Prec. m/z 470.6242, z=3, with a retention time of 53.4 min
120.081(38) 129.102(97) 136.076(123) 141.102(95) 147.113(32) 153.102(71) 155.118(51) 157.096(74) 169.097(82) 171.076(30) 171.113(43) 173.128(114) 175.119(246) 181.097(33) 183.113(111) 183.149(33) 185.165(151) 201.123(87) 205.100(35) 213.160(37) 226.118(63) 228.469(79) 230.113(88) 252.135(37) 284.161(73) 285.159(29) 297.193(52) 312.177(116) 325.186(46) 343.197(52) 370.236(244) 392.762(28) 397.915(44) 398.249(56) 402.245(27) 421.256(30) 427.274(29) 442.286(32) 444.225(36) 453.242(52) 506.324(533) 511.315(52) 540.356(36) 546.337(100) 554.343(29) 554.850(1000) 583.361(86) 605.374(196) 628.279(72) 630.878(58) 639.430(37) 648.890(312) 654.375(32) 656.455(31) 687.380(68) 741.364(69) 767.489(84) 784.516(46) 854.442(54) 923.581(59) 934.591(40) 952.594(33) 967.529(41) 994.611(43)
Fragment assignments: 175.119: y1; 656.455: y5; 784.516: y6; 392.762: y6^2+; 506.324: y9^2+; 554.850: y10^2+; 370.236: y10^3+; 605.374: y11^2+; 648.890: y12^2+; 201.123: b2; 427.274: y3-NH3; 540.356: y4-NH3; 639.430: y5-NH3; 767.489: y6-NH3; 923.581: y8-NH3; 994.611: y9-NH3; 546.337: y10-NH3^2+; 183.113: b2-H2O; 284.161: b3-H2O; 173.128: a2; 129.102: internal GV-CO; 141.102: internal PA-CO; 157.096: internal GV; 169.097: internal PA; 226.118: internal PAG; 325.186: internal PAGV; 453.242: internal PAGVQ
Ranking: {"LSTPAGVQVILRR": "99%"}
PTMs: none | Formula: C62H112N20O17 | Calculated mass: 1408.8514 Da | Mass error: -0.5 ppm | Explained intensity: 66% | Cleavages seen: 7 of 12 | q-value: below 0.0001 | From protein: Large ribosomal subunit protein bL34m (MRPL34, Q9BQ48) | Location: 70-82 | Organism: Homo sapiens
Further peaks fit a co-eluting peptide: VLTQLLLNSDHR, 3+, precursor 470.27. Ions: 213.160: b2; 312.177: y2; 628.279: y5; 741.364: y6; 854.442: y7; 967.529: y8

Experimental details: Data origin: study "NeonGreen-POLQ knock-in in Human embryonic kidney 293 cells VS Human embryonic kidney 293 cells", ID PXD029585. The biological source of the sample is Homo sapiens. Recorded for this sample: strain: HEK-293T; material: nuclear extract; extract: mNeonGreen-Trap immunoprecipitation. Digestion was done with trypsin. Recorded with HCD fragmentation (instrument: Orbitrap Exploris 480).